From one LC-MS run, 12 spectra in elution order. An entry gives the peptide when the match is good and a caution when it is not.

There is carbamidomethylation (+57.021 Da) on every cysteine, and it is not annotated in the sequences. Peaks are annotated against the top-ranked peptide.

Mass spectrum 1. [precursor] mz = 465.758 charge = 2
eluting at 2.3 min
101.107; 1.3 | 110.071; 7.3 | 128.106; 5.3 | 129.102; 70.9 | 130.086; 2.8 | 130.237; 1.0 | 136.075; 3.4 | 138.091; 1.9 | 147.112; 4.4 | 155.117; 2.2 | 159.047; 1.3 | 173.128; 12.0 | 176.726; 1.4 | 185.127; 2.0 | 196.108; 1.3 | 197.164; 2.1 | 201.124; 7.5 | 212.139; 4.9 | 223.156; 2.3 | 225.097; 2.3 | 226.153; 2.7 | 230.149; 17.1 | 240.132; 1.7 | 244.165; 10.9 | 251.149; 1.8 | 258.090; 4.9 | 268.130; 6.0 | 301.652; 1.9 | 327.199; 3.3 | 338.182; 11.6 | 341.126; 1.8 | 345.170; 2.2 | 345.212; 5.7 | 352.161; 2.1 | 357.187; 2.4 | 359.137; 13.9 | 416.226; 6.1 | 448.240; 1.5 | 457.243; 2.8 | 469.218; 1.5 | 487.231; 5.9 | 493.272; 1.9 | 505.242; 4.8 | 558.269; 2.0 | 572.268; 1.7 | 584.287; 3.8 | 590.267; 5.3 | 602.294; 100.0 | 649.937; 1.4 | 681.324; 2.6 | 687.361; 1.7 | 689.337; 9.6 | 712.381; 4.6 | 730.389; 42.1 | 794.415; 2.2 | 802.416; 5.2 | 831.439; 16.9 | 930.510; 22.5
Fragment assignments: 147.112 is y1 +K; 244.165 is y2 +P; 345.212 is y3 +T; 505.242 is y4 +C; 602.294 is y5 +P; 301.652 is y5^2; 730.389 is y6 +K; 831.439 is y7 +T; 416.226 is y7^2; 201.124 is b2 +VT; 129.102 is y1-H2O; 130.086 is y1-NH3; 226.153 is y2-H2O; 327.199 is y3-H2O; 487.231 is y4-H2O; 584.287 is y5-H2O; 712.381 is y6-H2O; 357.187 is y6-NH3^2; 173.128 is a2; 457.243 is precursor-NH3^2; 930.510 is precursor; 212.139 is int. TK-H2O; 230.149 is int. TK; 258.090 is int. PC; 341.126 is int. PCT-H2O; 359.137 is int. PCT; 101.107 is imm K
Plausible peptides:
1) VTKPCTPK: very high, 99%
Modifications: only the fixed ones; Monoisotopic mass: 929.5004 Da; Precursor neutral mass: 929.501 Da; Order not shown by the fragments: none

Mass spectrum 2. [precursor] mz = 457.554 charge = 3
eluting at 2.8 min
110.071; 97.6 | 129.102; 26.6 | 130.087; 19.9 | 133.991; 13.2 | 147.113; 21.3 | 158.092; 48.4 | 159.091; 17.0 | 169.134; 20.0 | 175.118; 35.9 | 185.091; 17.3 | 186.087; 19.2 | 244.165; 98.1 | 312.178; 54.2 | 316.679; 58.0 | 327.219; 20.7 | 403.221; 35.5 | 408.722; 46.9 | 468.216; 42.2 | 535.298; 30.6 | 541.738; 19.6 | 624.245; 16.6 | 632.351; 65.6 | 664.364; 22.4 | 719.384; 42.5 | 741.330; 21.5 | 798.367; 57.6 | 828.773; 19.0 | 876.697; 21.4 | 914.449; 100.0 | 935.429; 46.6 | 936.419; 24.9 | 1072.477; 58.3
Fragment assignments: 175.118 is y1 +R; 312.178 is y2 +H; 741.330 is y5 +NWE; 798.367 is y6 +G; 935.429 is y7 +H; 468.216 is y7^2; 1072.477 is y8 +H; 186.087 is b2 +NA; 158.092 is a2; 110.071 is imm H; 159.091 is imm W
Plausible peptides:
1) NAIHHGNWEHR: very high, 99%
Modifications: none; Monoisotopic mass: 1369.6388 Da; Precursor neutral mass: 1369.640 Da; Order not shown by the fragments: N1-A2, N7-E9

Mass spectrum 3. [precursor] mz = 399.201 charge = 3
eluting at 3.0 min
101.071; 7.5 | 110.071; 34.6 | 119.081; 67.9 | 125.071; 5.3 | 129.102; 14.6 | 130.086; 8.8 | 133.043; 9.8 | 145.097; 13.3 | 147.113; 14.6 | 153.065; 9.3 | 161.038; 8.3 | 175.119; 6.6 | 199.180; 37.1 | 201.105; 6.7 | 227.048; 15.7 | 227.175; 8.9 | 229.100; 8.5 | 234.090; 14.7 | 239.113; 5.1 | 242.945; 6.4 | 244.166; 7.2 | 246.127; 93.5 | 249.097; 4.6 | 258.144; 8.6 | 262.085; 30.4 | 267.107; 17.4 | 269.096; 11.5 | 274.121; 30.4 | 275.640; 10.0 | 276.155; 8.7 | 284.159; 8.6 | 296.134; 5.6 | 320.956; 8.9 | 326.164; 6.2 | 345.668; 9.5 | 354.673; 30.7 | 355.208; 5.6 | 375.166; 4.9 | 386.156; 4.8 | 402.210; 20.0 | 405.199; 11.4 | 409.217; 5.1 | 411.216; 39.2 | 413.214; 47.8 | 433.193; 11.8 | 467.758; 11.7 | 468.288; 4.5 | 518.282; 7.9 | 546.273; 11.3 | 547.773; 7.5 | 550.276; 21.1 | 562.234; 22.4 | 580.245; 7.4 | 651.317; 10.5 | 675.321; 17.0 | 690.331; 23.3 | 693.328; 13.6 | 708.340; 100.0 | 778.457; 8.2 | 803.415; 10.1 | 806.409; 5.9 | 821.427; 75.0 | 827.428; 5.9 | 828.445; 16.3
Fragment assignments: 147.113 is y1 +K; 276.155 is y2 +E; 413.214 is y3 +H; 550.276 is y4 +H; 275.640 is y4^2; 651.317 is y5 +T; 326.164 is y5^2; 708.340 is y6 +G; 354.673 is y6^2; 821.427 is y7 +L; 411.216 is y7^2; 467.758 is y8^2 +I; 547.773 is y9^2 +C; 262.085 is b2 +TC; 375.166 is b3 +I; 129.102 is y1-H2O; 130.086 is y1-NH3; 258.144 is y2-H2O; 690.331 is y6-H2O; 345.668 is y6-H2O^2; 803.415 is y7-H2O; 402.210 is y7-H2O^2; 234.090 is a2; 199.180 is int. IL-CO; 227.175 is int. IL; 239.113 is int. TH; 246.127 is int. CI-CO; 249.097 is int. HE-H2O; 267.107 is int. HE; 274.121 is int. CI; 296.134 is int. GTH; 409.217 is int. LGTH; 433.193 is int. GTHH; 110.071 is imm H; 133.043 is imm C(cam)
Plausible peptides:
1) TCILGTHHEK: very high, 99%
Modifications: only the fixed ones; Monoisotopic mass: 1194.5815 Da; Precursor neutral mass: 1194.581 Da; Order not shown by the fragments: none

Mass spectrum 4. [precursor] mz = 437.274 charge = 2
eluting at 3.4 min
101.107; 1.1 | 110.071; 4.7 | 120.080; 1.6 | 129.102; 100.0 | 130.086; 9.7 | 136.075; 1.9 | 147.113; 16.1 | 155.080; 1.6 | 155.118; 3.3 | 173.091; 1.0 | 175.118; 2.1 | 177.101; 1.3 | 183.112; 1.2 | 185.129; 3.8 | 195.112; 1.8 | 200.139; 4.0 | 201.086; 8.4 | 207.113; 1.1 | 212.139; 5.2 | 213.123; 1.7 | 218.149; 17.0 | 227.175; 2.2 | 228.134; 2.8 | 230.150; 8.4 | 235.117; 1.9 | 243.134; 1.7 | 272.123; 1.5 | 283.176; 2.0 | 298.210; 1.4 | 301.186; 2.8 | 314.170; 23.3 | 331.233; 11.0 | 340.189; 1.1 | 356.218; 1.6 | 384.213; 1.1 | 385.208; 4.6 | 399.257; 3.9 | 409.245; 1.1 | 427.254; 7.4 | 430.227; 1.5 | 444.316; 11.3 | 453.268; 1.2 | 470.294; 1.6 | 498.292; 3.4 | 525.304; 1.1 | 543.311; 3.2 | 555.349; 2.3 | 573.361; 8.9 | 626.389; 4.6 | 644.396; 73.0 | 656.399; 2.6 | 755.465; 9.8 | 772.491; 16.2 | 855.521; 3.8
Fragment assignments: 147.113 is y1 +K; 218.149 is y2 +A; 331.233 is y3 +L; 644.396 is y6 +ELA; 230.150 is b2 +KT; 543.311 is b5 +ELA; 656.399 is b6 +L; 129.102 is y1-H2O; 130.086 is y1-NH3; 200.139 is y2-H2O; 626.389 is y6-H2O; 212.139 is b2-H2O; 213.123 is b2-NH3; 525.304 is b5-H2O; 101.107 is a1; 298.210 is int. LAL; 314.170 is int. ELA; 427.254 is int. ELAL
Plausible peptides:
1) KTELALAK: moderate, 75%
2) KTEALLAK: very low, 10%
3) TKELALAK: very low, 5%
Precursor neutral mass: 872.533 Da

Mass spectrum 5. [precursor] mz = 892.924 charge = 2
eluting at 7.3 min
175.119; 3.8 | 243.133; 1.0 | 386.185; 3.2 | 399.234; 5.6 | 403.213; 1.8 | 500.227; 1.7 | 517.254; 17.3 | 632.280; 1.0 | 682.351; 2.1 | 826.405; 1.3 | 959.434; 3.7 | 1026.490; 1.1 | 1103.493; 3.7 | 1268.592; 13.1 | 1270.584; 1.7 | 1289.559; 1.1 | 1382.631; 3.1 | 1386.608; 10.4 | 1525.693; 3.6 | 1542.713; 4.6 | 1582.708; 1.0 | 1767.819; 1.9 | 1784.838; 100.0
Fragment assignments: 175.119 is y1 +R; 403.213 is y3 +PM; 517.254 is y4 +N; 632.280 is y5 +D; 959.434 is y8 +PMV; 1103.493 is y10 +GS; 1289.559 is y12 +GE; 1386.608 is y13 +P; 1542.713 is y14 +R; 243.133 is b2 +IE; 399.234 is b3 +R; 682.351 is b6 +PGE; 826.405 is b8 +GS; 1268.592 is b12; 1382.631 is b13 +N; 386.185 is y3-NH3; 500.227 is y4-NH3; 1525.693 is y14-NH3; 1784.838 is precursor
Plausible peptides:
1) IERPGEGSPMVDNPMR: very high, 99%
Modifications: none; Monoisotopic mass: 1783.8345 Da; Precursor neutral mass: 1783.833 Da; Order not shown by the fragments: I1-E2, G5-E6, G7-S8, P9-V11, P14-M15

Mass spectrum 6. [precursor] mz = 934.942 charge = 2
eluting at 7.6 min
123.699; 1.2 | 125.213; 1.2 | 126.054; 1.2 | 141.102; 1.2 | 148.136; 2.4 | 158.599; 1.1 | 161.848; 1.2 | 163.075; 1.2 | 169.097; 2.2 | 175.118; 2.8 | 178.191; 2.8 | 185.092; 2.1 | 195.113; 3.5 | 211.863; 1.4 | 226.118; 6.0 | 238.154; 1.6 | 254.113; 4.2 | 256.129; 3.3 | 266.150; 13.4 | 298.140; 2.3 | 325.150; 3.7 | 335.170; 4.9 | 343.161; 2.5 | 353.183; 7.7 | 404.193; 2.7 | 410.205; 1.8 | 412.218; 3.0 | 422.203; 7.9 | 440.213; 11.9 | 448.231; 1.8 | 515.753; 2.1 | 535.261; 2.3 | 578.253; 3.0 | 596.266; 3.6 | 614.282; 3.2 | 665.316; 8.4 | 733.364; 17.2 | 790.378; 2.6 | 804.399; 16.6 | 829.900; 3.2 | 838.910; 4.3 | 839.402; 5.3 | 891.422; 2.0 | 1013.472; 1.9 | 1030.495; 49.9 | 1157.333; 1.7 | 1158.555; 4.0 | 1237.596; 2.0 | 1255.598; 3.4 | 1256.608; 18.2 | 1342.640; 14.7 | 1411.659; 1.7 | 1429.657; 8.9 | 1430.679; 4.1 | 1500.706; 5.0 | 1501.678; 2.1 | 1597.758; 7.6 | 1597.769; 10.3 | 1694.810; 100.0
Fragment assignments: 175.118 is y1 +R; 448.231 is y3 +SW; 535.261 is y4 +S; 733.364 is y6 +PT; 804.399 is y7 +A; 1030.495 is y9 +PE; 515.753 is y9^2; 1158.555 is y10 +Q; 1255.598 is y11 +P; 1342.640 is y12 +S; 1429.657 is y13 +S; 1500.706 is y14 +A; 1597.758 is y15 +P; 1694.810 is y16 +P; 891.422 is y17^2 +S; 440.213 is b5; 614.282 is b7 +SS; 839.402 is b9 +PQ; 1013.472 is y9-NH3; 1237.596 is y11-H2O; 1411.659 is y13-H2O; 790.378 is y15-H2O^2; 838.910 is y16-H2O^2; 254.113 is b3-H2O; 422.203 is b5-H2O; 596.266 is b7-H2O; 412.218 is a5; 141.102 is int. PA-CO; 169.097 is int. PA; 185.092 is int. SP; 195.113 is int. PP; 226.118 is int. PQ; 256.129 is int. PAS; 266.150 is int. PPA; 298.140 is int. PEA; 343.161 is int. PASS; 353.183 is int. SPPA; 410.205 is int. SPQP
Plausible peptides:
1) SSPPASSPQPEAPTSSWR: very high, 99%
Modifications: none; Monoisotopic mass: 1867.8701 Da; Precursor neutral mass: 1867.869 Da; Order not shown by the fragments: P10-E11, P13-T14, S16-W17

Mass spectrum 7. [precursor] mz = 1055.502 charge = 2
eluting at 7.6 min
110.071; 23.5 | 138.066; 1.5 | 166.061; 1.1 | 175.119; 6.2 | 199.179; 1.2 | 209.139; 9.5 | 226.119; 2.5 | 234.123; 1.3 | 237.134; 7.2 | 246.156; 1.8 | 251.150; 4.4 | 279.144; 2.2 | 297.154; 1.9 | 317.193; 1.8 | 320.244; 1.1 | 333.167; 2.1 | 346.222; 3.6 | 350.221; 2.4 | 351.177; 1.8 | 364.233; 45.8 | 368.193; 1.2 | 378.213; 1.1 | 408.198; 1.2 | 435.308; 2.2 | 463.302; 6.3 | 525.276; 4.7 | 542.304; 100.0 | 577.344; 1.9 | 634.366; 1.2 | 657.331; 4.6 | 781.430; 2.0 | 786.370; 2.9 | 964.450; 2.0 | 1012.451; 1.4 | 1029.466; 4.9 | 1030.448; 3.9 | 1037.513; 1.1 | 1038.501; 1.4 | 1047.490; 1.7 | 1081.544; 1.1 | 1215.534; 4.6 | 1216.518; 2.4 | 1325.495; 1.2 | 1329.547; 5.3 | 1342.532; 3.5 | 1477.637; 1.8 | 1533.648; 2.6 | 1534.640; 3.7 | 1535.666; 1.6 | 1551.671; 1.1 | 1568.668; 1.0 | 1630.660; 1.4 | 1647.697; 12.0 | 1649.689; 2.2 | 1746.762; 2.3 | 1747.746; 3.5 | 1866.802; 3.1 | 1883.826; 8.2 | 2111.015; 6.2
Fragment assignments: 175.119 is y1 +R; 246.156 is y2 +A; 317.193 is y3 +A; 542.304 is y5 +PQ; 657.331 is y6 +D; 786.370 is y7 +E; 1029.466 is y10 +GGE; 1215.534 is y12 +GE; 1533.648 is y15 +GFN; 1647.697 is y16 +N; 1746.762 is y17 +V; 1883.826 is y18 +H; 364.233 is b3 +ILH; 463.302 is b4 +V; 577.344 is b5 +N; 634.366 is b6 +G; 781.430 is b7 +F; 1081.544 is b10 +NGE; 525.276 is y5-NH3; 1630.660 is y16-NH3; 1866.802 is y18-NH3; 346.222 is b3-H2O; 1551.671 is b15-NH3; 199.179 is a2; 435.308 is a4; 209.139 is int. HV-CO; 226.119 is int. PQ; 237.134 is int. HV; 251.150 is int. LH; 297.154 is int. PQA; 350.221 is int. LHV; 351.177 is int. HVN; 368.193 is int. PQAA; 408.198 is int. HVNG; 110.071 is imm H; 1534.640 is y15 iso1
Plausible peptides:
1) ILHVNGFNGEGGEEDPQAAR: very high, 99%
Modifications: none; Monoisotopic mass: 2108.9875 Da; Precursor neutral mass: 2108.989 Da; Order not shown by the fragments: G9-E10, G11-E13, P16-Q17

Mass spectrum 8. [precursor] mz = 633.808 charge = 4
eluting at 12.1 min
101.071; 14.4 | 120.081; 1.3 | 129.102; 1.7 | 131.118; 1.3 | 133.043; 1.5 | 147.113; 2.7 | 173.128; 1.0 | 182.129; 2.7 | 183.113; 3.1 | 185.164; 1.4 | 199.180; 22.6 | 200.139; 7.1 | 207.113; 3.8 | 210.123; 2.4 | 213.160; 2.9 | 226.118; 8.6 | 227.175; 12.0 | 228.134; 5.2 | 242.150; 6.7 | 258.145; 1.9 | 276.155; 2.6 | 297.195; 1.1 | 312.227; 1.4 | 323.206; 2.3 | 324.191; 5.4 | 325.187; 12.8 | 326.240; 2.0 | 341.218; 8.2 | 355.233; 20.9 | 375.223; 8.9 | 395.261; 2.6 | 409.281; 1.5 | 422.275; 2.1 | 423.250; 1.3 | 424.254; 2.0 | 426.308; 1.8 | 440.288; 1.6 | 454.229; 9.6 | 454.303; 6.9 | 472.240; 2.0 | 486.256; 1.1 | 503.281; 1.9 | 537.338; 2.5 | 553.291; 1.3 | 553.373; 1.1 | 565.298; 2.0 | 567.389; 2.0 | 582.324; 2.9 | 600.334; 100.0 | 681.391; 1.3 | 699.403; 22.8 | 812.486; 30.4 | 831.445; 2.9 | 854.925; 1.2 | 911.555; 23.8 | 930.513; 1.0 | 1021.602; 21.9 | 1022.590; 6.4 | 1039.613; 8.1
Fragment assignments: 207.113 is y3^2 +THR; 831.445 is y7; 930.513 is y8 +V; 854.925 is y15^2; 101.071 is imm Q; 120.081 is imm F; 133.043 is imm C(cam)
Plausible peptides:
1) SFCSLQTPDGVHCLVGFTLTHR: low, 60%
Precursor neutral mass: 2531.203 Da

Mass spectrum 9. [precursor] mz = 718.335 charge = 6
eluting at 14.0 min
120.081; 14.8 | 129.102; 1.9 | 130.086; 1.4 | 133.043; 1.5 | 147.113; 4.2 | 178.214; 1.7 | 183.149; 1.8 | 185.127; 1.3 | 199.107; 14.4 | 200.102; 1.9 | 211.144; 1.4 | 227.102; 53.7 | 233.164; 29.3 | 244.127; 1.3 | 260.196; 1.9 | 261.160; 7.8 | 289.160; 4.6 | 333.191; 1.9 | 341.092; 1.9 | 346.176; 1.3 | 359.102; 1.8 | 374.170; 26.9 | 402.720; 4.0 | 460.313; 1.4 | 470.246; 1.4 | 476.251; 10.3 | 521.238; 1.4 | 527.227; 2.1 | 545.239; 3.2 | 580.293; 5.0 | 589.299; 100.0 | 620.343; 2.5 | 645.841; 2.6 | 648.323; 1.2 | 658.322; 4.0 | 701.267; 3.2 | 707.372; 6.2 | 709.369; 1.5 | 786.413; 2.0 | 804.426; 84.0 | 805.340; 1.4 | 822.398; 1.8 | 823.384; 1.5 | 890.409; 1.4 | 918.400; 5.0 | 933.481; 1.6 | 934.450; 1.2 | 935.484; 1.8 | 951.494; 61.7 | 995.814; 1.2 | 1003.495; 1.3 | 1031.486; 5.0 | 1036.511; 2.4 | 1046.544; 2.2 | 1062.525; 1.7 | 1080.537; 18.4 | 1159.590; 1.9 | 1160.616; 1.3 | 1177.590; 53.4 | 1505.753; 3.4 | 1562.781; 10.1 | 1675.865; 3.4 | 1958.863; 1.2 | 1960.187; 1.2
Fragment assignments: 147.113 is y1 +K; 333.191 is y2 +W; 470.246 is y3 +H; 822.398 is y6 +SHQ; 935.484 is y7 +I; 346.176 is y8^3 +T; 648.323 is y10^2 +MQ; 1505.753 is y12 +PL; 1562.781 is y13 +G; 1675.865 is y14 +I; 1046.544 is y18^2; 129.102 is y1-H2O; 130.086 is y1-NH3; 580.293 is y4-H2O; 359.102 is b3-H2O; 120.081 is imm F; 133.043 is imm C(cam)
Plausible peptides:
1) ESCSCAAALAQATPDHFHMQSESLIGPLMQTISHQHWK: high, 90%
Modifications: only the fixed ones; Monoisotopic mass: 4303.9660 Da; Precursor neutral mass: 4303.966 Da; Order not shown by the fragments: E1-Q20, S21-L24, P27-L28, M29-Q30, S33-Q35

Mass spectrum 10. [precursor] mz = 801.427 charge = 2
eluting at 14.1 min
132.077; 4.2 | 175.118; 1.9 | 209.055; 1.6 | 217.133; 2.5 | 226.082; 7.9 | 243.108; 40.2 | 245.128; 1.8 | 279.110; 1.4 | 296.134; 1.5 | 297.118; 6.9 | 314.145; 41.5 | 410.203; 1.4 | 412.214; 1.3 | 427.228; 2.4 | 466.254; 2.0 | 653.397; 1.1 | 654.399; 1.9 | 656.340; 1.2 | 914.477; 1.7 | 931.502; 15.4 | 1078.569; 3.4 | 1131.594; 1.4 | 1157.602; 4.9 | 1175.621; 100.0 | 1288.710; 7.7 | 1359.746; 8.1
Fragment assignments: 175.118 is y1 +R; 931.502 is y8; 466.254 is y8^2; 1078.569 is y9 +F; 1175.621 is y10 +P; 1288.710 is y11 +L; 1359.746 is y12 +A; 243.108 is b2 +NQ; 314.145 is b3 +A; 427.228 is b4 +L; 914.477 is y8-NH3; 1157.602 is y10-H2O; 226.082 is b2-NH3; 296.134 is b3-H2O; 297.118 is b3-NH3; 410.203 is b4-NH3; 217.133 is int. PF-CO; 245.128 is int. PF; 656.340 is int. PFPSNI
Plausible peptides:
1) NQALPFPSNITLMR: high, 90%
Modifications: none; Monoisotopic mass: 1600.8395 Da; Precursor neutral mass: 1600.839 Da; Order not shown by the fragments: N1-Q2, P7-M13

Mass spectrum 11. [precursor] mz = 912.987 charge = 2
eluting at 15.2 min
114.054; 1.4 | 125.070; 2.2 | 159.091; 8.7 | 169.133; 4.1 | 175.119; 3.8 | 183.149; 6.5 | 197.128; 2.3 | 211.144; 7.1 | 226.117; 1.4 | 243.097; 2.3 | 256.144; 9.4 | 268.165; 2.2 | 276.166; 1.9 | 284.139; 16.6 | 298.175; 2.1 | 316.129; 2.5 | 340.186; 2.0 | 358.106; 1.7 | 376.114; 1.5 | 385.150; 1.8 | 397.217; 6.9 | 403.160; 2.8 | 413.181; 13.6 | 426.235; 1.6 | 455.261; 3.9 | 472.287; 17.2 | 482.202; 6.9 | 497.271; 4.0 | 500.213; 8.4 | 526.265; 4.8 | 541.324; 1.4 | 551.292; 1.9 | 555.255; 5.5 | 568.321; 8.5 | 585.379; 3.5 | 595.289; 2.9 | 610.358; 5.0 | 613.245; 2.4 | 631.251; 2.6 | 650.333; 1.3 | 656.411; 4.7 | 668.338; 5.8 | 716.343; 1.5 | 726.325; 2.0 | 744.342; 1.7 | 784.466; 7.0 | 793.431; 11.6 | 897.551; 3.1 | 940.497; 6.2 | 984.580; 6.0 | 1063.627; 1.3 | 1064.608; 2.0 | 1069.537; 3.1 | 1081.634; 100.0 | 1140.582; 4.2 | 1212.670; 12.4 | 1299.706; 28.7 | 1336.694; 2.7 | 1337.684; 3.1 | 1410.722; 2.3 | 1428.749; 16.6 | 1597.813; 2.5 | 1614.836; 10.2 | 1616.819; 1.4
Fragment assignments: 175.119 is y1 +R; 276.166 is y2 +T; 472.287 is y4 +PV; 656.411 is y6 +AL; 784.466 is y7 +Q; 897.551 is y8 +L; 984.580 is y9 +S; 1081.634 is y10 +P; 541.324 is y10^2; 1212.670 is y11 +M; 1299.706 is y12 +S; 1428.749 is y13 +E; 1614.836 is y14 +W; 211.144 is b2 +LP; 526.265 is b4 +WE; 744.342 is b6 +SM; 455.261 is y4-NH3; 1063.627 is y10-H2O; 1064.608 is y10-NH3; 1597.813 is y14-NH3; 595.289 is b5-H2O; 726.325 is b6-H2O; 183.149 is a2; 716.343 is a6; 169.133 is int. PV-CO; 197.128 is int. PV; 256.144 is int. PW-CO; 284.139 is int. PW; 298.175 is int. PSL; 316.129 is int. WE; 385.150 is int. WES-H2O; 403.160 is int. WES; 413.181 is int. PWE; 426.235 is int. PSLQ; 497.271 is int. PSLQA; 500.213 is int. PWES; 610.358 is int. PSLQAL; 631.251 is int. PWESM; 159.091 is imm W
Plausible peptides:
1) LPWESMPSLQALPVTR: very high, 99%
Modifications: none; Monoisotopic mass: 1823.9604 Da; Precursor neutral mass: 1823.959 Da; Order not shown by the fragments: L1-P2, A11-L12, P13-V14

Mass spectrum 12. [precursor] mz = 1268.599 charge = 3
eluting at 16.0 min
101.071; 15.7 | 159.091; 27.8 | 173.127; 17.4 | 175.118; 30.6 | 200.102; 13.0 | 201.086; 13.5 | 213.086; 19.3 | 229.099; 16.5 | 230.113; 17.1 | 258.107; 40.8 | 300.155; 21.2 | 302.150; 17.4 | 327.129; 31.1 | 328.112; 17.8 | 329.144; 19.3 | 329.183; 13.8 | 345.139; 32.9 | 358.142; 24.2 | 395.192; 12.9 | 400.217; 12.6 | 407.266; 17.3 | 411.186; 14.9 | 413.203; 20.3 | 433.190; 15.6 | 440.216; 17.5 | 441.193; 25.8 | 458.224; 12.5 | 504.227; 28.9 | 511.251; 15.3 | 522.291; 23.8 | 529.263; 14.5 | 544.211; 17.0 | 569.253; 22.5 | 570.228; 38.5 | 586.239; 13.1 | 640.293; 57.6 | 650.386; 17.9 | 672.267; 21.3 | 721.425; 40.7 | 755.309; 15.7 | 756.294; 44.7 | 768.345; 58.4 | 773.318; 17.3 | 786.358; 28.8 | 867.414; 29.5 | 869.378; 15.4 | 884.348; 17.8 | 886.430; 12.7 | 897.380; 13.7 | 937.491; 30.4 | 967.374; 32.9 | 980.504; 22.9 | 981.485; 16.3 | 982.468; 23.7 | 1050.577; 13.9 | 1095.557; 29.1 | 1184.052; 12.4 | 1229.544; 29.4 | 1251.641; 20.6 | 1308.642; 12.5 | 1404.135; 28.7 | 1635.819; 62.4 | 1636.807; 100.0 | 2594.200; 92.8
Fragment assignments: 407.266 is y3 +FLK; 522.291 is y4 +D; 650.386 is y5 +K; 721.425 is y6 +A; 937.491 is y8 +SE; 1050.577 is y9 +L; 1635.819 is y14; 2594.200 is y22; 258.107 is b2 +QE; 345.139 is b3 +S; 458.224 is b4 +L; 786.358 is b7 +QAE; 1095.557 is b10 +VIP; 327.129 is b3-H2O; 328.112 is b3-NH3; 440.216 is b4-H2O; 441.193 is b4-NH3; 569.253 is b5-NH3; 640.293 is b6-NH3; 768.345 is b7-H2O; 867.414 is b8-H2O; 980.504 is b9-H2O; 981.485 is b9-NH3; 101.071 is a1; 230.113 is a2; 200.102 is int. QA; 201.086 is int. AE; 213.086 is int. PD; 229.099 is int. PM; 300.155 is int. AEV; 329.144 is int. QAE; 329.183 is int. SLQ; 358.142 is int. PME; 400.217 is int. SLQA; 672.267 is int. PMEGEQ; 159.091 is imm W
Plausible peptides:
1) QESLQAEVIPDPMEGEQTWPTEEELSEAKDFLK: high, 90%
Modifications: none; Monoisotopic mass: 3802.7771 Da; Precursor neutral mass: 3802.775 Da; Order not shown by the fragments: Q1-E2, Q5-E7, V8-P10, P12-W19, P20-E24, S26-E27, F31-K33

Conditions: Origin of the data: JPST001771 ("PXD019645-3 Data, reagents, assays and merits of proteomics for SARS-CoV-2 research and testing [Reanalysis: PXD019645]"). Recorded for this sample: material: cells. The enzyme used for digestion was trypsin. The instrument was Orbitrap Fusion Lumos.